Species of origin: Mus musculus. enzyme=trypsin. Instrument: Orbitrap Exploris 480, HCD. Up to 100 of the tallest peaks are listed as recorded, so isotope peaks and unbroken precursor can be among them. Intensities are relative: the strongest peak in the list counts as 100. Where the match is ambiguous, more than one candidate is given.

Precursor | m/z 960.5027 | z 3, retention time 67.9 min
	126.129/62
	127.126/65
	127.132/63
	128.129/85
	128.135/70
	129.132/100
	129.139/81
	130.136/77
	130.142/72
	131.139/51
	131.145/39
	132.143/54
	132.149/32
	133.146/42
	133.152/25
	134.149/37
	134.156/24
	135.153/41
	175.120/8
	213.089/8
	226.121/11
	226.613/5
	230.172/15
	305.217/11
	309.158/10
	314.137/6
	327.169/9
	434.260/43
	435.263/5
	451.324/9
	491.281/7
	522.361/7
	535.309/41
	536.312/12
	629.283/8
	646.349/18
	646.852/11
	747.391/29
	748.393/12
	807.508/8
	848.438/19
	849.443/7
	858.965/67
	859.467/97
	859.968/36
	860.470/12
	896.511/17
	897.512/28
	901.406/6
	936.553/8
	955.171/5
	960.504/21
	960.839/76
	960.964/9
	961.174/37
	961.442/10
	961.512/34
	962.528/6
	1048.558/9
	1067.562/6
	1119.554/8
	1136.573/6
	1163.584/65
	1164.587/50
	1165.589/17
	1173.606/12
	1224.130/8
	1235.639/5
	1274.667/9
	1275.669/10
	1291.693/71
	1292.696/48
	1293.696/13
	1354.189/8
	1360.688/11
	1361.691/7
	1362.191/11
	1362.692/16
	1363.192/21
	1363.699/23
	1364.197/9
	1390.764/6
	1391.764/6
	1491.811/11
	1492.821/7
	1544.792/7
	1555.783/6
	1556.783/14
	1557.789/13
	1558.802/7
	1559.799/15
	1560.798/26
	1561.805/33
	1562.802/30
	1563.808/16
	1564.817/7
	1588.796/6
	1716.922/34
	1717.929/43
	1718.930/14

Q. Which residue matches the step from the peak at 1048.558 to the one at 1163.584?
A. Gap 115.026: aspartate (D), residue mass 115.027.

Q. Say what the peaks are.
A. 451.324 -> y1 | 522.361 -> y2 | 807.508 -> y4 | 936.553 -> y5 | 1291.693 -> y8 | 646.349 -> y8^2+ | 1390.764 -> y9 | 1491.811 -> y10 | 1716.922 -> y12 | 858.965 -> y12^2+ | 434.260 -> b1 | 535.309 -> b2 | 747.391 -> b4 | 848.438 -> b5 | 1048.558 -> b7 | 1163.584 -> b8 | 1274.667 -> y8-NH3 | 960.504 -> p^3+ | 213.089 -> int(PD) | 226.121 -> int(PQ) | 309.158 -> int(PQT-H2O) | 314.137 -> int(TPD) | 327.169 -> int(PQT) | 629.283 -> int(PDTLSD) | 305.217 -> whole tag | 126.129 -> reporter ion | 127.126 -> reporter ion | 127.132 -> reporter ion | 128.129 -> reporter ion | 128.135 -> reporter ion | 129.132 -> reporter ion | 129.139 -> reporter ion | 130.136 -> reporter ion | 130.142 -> reporter ion | 131.139 -> reporter ion | 131.145 -> reporter ion | 132.143 -> reporter ion | 132.149 -> reporter ion | 133.146 -> reporter ion | 133.152 -> reporter ion | 134.149 -> reporter ion | 134.156 -> reporter ion | 135.153 -> reporter ion | 435.263 -> b1 isotope | 536.312 -> b2 isotope | 646.852 -> y8^2+ isotope | 748.393 -> b4 isotope | 849.443 -> b5 isotope | 859.467 -> y12^2+ isotope | 859.968 -> y12^2+ 2nd isotope | 860.470 -> y12^2+ 3rd isotope | 1164.587 -> b8 isotope | 1165.589 -> b8 2nd isotope | 1275.669 -> y8-NH3 isotope | 1292.696 -> y8 isotope | 1293.696 -> y8 2nd isotope | 1391.764 -> y9 isotope | 1492.821 -> y10 isotope | 1717.929 -> y12 isotope | 1718.930 -> y12 2nd isotope

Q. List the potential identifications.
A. [TMTpro]-ETPDTLSDPQTVPEEEREAK[TMTpro]
How sure: 99%
Close rivals: none close

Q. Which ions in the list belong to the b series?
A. b1, b2, b4, b5, b7 and b8.

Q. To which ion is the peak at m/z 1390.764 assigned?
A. Identity of m/z 1390.764: y9 - the last 9 residues (VPEEEREAK), charge 1+.

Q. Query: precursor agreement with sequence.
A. Calculated m/z 960.4970 implies an error of +5.9 ppm.

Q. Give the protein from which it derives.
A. E3 ubiquitin-protein ligase listerin (Ltn1, Q6A009), residues 201 to 220.